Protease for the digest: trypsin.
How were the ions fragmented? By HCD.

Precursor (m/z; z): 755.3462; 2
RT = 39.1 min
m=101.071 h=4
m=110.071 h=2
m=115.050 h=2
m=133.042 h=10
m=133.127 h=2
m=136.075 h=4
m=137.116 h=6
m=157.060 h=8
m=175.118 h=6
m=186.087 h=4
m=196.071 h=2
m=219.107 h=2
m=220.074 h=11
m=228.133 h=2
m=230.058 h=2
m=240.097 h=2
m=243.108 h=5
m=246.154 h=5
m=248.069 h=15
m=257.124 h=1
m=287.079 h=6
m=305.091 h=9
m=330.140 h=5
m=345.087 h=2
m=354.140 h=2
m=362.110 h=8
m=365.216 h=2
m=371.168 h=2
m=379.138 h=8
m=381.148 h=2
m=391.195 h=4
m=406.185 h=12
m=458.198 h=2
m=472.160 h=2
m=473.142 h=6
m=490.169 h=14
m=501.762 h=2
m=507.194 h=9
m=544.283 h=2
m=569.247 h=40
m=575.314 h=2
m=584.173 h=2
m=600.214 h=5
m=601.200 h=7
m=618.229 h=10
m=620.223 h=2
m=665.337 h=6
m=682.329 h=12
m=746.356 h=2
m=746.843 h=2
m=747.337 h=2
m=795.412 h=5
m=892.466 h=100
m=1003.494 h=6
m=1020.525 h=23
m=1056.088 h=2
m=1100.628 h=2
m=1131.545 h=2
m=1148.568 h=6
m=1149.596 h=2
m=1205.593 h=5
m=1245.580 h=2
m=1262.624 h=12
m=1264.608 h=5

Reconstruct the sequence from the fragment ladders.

With m/z 755.3462 and charge 2+, the precursor has a neutral mass of 1508.678 Da.

y series | from C-terminus | start H2O + H+ (19.018):
y1 175.118: +156.100 = R
y2 246.154: +71.036 = A
y3 406.185: +160.031 = C(+57.02)
y4 569.247: +163.062 = Y
y5 682.329: +113.082 = L/I
y6 795.412: +113.083 = L/I
y7 892.466: +97.054 = P
y8 1020.525: +128.059 = Q
y10 1205.593: +185.068 = a gap that may be A + N, or G + Q (this step gives no order)
y11 1262.624: +57.031 = G
What is left from the last y ion to MH+: 247.06 = a gap that may be C(+57.02) + S (this step gives no order)

Take a proton (1.007) as the start and read the b series from the N-terminus:
b2 248.069: +247.062 = a gap that may be C(+57.02) + S (this step gives no order)
b3 305.091: +57.022 = G
b4 362.110: +57.019 = G
b5 490.169: +128.059 = Q
b6 618.229: +128.060 = Q

The steps fix <gap 247.062>GGQQPLLYC(cam)AR, where a mass stands for residues that they leave open. Read L as L or I.

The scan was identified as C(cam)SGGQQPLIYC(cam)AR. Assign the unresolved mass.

247.062 = C(cam)S (calculated 247.063)
Peptide mass: 1508.686 Da (calculated).

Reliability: 99%
Peak annotations: immonium Q (101.071), GG internal (115.050), a1 (133.042), immonium Y (136.075), y1 (175.118), GQ internal (186.087), a2 (220.074), b2-H2O (230.058), GGQ internal (243.108), y2 (246.154), b2 (248.069), QQ internal (257.124), b3-H2O (287.079), b3 (305.091), SGGQ internal (330.140), b4 (362.110), GGQQ internal (371.168), y3 (406.185), b5-H2O (472.160), b5-NH3 (473.142), b5 (490.169), y4 (569.247), b6-H2O (600.214), b6-NH3 (601.200), b6 (618.229), y5 (682.329), y6 (795.412), y7 (892.466), y8-NH3 (1003.494), y8 (1020.525), y9-NH3 (1131.545), y10 (1205.593), y11 (1262.624)